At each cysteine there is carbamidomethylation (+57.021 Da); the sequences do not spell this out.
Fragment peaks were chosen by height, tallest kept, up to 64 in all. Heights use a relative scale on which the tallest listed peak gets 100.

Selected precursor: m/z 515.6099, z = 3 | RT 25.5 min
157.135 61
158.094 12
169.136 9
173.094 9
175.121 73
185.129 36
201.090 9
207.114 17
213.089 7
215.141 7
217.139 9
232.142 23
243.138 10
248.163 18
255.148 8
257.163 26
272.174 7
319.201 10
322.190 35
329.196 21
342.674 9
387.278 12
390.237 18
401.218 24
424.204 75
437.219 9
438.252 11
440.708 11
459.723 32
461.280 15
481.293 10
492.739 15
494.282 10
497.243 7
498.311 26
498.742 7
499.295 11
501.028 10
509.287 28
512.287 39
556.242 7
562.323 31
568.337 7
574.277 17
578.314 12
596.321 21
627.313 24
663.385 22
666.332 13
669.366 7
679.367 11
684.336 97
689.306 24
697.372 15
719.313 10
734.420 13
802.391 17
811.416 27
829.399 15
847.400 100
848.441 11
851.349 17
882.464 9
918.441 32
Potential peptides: {"RPPSASTNATTAAATK": "high"}
Modified residues: none
Theoretical neutral mass: 1543.7954 Da
Precursor mass error: +8.0 ppm
Share of listed intensity explained: 21%
Cleavages seen: 11 of 15
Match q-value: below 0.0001
Neutral mass: 1543.808 Da
Marked peaks: 562.323 is y6+, 509.287 is b5+, 811.416 is b8+, 663.385 is y7+, 596.321 is b6+, 248.163 is y2+, 390.237 is y4+, 697.372 is b7+, 461.280 is y5+, 734.420 is y8+, 578.314 is b6-H2O+, 679.367 is b7-H2O+, 438.252 is b4+, 481.293 is a5+, 319.201 is y3+, 882.464 is b9+, 255.148 is b5++

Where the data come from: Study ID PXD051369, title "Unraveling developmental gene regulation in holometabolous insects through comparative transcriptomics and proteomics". Species of origin: Bombyx mori. Conditions of this sample: material: whole animal; time: egg, freshly laid (white); stage: egg. enzyme=trypsin. The fragmentation method was HCD, and the measurements were made on Orbitrap Exploris 480.